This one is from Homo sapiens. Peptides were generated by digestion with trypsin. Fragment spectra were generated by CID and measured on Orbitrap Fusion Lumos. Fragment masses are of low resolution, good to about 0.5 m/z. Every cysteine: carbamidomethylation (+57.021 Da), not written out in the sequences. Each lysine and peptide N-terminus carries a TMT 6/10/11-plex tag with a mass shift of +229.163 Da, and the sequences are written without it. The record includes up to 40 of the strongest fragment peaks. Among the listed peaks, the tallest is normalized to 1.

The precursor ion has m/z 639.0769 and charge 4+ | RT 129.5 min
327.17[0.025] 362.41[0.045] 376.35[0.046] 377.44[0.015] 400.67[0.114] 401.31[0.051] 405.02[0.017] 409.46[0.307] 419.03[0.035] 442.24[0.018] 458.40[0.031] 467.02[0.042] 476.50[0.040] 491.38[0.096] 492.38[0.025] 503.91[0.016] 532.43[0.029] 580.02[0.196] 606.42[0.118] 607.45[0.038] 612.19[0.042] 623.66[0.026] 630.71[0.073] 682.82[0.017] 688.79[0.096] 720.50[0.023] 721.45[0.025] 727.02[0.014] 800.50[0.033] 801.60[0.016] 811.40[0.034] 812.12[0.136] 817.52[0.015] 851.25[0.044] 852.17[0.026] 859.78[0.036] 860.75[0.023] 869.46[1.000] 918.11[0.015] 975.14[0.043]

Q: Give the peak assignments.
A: {"362.41": "b4²⁺", "376.35": "y1", "377.44": "y1 13C", "409.46": "y5²⁺", "419.03": "b5²⁺", "476.50": "b6²⁺", "491.38": "y2", "492.38": "y2 13C", "580.02": "b12³⁺", "606.42": "y3 or b8²⁺", "688.79": "b15³⁺", "720.50": "y4", "800.50": "y5-NH3", "801.60": "y5-NH3 13C", "811.40": "b11²⁺"}

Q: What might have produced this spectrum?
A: HLNEIDLFHCIDPNDS(fo)K
Confidence: fairly confident

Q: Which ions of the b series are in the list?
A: b4, b5, b6, b11, b12 and b15.

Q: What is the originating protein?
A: Prostaglandin E synthase 3 (PTGES3, Q15185), residues 49 to 65.